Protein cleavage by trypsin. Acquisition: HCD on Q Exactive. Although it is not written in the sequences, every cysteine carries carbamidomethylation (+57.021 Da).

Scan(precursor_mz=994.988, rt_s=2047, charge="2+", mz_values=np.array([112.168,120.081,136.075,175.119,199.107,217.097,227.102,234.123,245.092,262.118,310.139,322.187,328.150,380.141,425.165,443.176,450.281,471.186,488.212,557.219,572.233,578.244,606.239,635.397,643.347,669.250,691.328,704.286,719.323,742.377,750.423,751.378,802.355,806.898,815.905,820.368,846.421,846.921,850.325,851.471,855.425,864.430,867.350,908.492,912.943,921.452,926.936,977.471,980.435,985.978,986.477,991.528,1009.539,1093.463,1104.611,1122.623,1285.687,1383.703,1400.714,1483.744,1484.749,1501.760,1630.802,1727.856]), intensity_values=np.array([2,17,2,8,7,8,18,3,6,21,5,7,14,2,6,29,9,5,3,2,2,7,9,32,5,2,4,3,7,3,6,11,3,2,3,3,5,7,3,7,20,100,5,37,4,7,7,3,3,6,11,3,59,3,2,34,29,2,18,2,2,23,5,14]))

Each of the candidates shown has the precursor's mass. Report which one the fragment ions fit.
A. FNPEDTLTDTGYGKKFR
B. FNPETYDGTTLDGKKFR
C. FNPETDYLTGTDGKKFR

C (FNPETDYLTGTDGKKFR). Ion types: b and y; matched: 16 for A, 17 for B and 24 for C.

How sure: very strong
Annotation: y1 +R 175.119, y2 +F 322.187, y3 +K 450.281, y5 +GK 635.397, y6 +D 750.423, y7 +T 851.471, y8 +G 908.492, y9 +T 1009.539, y10 +L 1122.623, y11 +Y 1285.687, y11^2+ 643.347, y12 +D 1400.714, y13 +T 1501.760, y13^2+ 751.378, y14 +E 1630.802, y14^2+ 815.905, y15 +P 1727.856, y15^2+ 864.430, y16^2+ +N 921.452, b2 +FN 262.118, b4 +PE 488.212, b6 +TD 704.286, b7 +Y 867.350, b8 +L 980.435, y9-H2O 991.528, y10-H2O 1104.611, y13-H2O 1483.744, y13-H2O^2+ 742.377, y14-H2O^2+ 806.898, y15-H2O^2+ 855.425, y16-NH3^2+ 912.943, b2-NH3 245.092, b4-NH3 471.186, b5-NH3 572.233, b7-NH3 850.325, a2 234.123, precursor-H2O^2+ 985.978, precursor-NH3^2+ 986.477, int(PE-CO) 199.107, int(PE) 227.102, int(PET-H2O) 310.139, int(PET) 328.150, int(TDY) 380.141, int(PETD) 443.176, int(PETDY) 606.239, int(PETDYL) 719.323, F immonium 120.081, Y immonium 136.075, y13-H2O M+1 1484.749